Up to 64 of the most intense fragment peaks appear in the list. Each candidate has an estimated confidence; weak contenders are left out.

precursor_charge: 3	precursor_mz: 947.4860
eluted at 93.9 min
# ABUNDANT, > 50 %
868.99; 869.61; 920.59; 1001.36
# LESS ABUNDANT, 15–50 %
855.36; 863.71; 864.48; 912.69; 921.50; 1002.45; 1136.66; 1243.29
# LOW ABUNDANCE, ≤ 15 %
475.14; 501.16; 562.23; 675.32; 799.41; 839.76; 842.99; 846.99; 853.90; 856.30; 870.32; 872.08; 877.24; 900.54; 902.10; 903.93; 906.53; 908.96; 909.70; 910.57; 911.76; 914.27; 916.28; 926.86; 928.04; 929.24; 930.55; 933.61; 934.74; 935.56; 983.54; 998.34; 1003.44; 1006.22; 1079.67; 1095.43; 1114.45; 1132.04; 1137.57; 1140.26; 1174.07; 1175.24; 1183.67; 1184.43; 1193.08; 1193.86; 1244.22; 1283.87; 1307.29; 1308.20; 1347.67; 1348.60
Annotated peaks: no assignments
Peptide candidates: no reliable match
Precursor neutral mass: 2839.436 Da

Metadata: The peptides result from digestion with trypsin. The technique used to fragment the peptides was CID. Fragment masses are of low resolution, good to about 0.5 m/z.